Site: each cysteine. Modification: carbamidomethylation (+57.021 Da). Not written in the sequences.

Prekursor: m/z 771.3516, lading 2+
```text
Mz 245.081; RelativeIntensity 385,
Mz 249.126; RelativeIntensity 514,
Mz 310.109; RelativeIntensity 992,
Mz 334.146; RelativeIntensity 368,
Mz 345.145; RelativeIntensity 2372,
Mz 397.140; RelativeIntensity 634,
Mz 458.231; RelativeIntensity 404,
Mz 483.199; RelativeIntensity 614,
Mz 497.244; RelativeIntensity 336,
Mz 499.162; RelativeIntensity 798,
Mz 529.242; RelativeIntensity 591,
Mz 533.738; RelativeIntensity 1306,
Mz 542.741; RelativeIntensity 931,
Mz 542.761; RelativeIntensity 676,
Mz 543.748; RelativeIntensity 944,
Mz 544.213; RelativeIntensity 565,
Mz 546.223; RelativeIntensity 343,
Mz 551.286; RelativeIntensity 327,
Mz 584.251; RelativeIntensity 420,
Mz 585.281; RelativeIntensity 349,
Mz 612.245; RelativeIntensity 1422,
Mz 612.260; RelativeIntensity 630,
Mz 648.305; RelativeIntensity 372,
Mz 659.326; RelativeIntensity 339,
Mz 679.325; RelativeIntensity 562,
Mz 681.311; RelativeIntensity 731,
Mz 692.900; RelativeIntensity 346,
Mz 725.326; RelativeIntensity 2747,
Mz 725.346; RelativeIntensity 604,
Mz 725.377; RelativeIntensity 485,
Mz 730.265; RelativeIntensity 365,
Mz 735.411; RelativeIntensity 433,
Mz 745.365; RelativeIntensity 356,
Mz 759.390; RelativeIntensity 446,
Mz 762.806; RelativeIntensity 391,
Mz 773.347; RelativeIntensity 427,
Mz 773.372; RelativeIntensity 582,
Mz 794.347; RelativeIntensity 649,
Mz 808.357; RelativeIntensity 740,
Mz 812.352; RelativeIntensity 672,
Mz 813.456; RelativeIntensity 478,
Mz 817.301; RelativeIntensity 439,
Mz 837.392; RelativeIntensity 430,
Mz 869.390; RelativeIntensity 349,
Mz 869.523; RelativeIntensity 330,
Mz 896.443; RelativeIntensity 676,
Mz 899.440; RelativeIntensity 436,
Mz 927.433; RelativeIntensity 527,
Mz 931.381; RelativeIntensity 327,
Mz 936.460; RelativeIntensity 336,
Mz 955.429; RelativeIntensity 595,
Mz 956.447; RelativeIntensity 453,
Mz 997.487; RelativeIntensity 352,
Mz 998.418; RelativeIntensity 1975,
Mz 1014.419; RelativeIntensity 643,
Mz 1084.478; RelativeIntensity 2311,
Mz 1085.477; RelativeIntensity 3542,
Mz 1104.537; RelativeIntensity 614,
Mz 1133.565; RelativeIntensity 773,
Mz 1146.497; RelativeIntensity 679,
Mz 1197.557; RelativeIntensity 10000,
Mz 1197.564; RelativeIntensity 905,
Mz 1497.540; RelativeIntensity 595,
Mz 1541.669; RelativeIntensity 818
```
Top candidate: M[Oxidation]TPHPVEFELYY (prob. 0.99)
Intensity explained: 21%
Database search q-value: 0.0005
Taxon: Escherichia coli
Neutral mass: 1540.689 Da
Order taken from the database: M1-H4, P5-V6
Fragment matches:
ion	m/z
y2	345.145
y3	458.231
b4	483.199
b6	679.325
b7	808.357
b8	955.429
b9	1084.478
b9++	542.741
b10	1197.564
b9-H2O++	533.738
b10-CH4SO	1133.565

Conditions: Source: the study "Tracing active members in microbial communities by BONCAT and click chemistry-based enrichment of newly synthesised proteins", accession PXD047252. Species listed for the study: Saccharomyces cerevisiae and Escherichia coli str. K-12 substr. W3110. Recorded for this sample: extract: newly synthesised protein eluate (amino acid-blocked streptavidin beads). Digestion: trypsin. Data acquired on Bruker Daltonics timsTOF series.